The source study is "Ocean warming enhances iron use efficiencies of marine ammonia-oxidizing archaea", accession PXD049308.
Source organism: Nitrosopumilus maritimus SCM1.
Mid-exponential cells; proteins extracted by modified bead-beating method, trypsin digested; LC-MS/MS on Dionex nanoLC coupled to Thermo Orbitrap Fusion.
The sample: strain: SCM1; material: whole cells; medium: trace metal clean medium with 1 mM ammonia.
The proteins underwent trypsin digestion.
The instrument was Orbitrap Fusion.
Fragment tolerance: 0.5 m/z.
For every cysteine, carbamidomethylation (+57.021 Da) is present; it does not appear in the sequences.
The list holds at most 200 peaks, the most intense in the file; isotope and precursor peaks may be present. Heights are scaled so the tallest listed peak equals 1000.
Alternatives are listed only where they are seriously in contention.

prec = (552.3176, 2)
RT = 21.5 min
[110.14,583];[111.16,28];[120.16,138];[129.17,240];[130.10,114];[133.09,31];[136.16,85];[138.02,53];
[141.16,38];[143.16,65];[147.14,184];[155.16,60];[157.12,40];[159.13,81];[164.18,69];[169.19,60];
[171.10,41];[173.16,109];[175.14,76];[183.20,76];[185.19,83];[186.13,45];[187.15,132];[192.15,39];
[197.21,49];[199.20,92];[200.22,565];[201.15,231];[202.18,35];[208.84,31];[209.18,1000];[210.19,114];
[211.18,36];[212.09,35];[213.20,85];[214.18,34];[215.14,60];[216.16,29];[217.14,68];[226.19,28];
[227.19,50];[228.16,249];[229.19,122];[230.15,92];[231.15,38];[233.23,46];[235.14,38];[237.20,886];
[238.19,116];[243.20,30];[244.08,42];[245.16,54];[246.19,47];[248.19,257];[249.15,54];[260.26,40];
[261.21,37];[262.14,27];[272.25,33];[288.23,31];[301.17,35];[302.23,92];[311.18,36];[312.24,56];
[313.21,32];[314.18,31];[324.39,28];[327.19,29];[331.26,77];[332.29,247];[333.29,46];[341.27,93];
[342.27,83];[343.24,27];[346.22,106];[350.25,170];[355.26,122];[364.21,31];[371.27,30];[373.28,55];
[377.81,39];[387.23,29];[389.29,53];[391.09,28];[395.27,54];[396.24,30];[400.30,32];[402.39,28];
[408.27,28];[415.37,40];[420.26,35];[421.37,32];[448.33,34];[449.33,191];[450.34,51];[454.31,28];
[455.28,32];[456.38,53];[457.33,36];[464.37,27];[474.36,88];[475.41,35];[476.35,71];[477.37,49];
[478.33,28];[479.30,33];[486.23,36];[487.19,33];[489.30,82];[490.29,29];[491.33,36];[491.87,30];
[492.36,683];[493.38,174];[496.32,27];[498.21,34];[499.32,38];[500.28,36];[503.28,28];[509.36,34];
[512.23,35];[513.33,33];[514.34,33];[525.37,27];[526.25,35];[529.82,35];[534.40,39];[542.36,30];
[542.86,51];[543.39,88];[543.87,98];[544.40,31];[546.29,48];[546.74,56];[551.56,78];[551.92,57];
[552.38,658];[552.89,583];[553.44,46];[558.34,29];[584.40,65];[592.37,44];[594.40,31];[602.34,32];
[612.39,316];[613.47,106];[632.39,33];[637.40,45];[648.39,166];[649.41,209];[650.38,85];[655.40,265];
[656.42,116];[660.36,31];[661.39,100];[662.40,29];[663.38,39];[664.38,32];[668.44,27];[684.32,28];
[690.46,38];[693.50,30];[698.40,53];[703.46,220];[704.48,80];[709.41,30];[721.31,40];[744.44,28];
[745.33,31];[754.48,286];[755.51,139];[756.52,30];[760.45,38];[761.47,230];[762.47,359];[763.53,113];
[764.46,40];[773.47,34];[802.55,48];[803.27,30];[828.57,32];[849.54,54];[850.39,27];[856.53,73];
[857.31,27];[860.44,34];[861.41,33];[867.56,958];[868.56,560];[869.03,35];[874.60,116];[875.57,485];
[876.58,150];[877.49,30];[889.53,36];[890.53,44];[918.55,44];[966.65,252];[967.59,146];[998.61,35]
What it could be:
* HVIVYPFTK | very high
PTMs: none; Elemental formula: C55H82N12O12; Precursor error: +2.8 ppm; Share of listed intensity explained: 40%; Organism: Nitrosopumilus maritimus
Identified fragments: 147.14: y1, 248.19: y2, 395.27: y3, 492.36: y4, 655.40: y5, 754.48: y6, 867.56: y7, 966.65: y8, 237.20: b2, 350.25: b3, 449.33: b4, 612.39: b5, 709.41: b6, 856.53: b7, 129.17: y1-H2O, 474.36: y4-H2O, 637.40: y5-H2O, 849.54: y7-H2O, 332.29: b3-H2O, 594.40: b5-H2O, 209.18: a2, 543.39: parent-H2O++, 120.16: imm. F, 136.16: imm. Y, 450.34: b4 iso1, 475.41: y4-H2O iso1, 493.38: y4 iso1, 613.47: b5 iso1, 656.42: y5 iso1, 755.51: y6 iso1, 850.39: y7-H2O iso1, 868.56: y7 iso1, 967.59: y8 iso1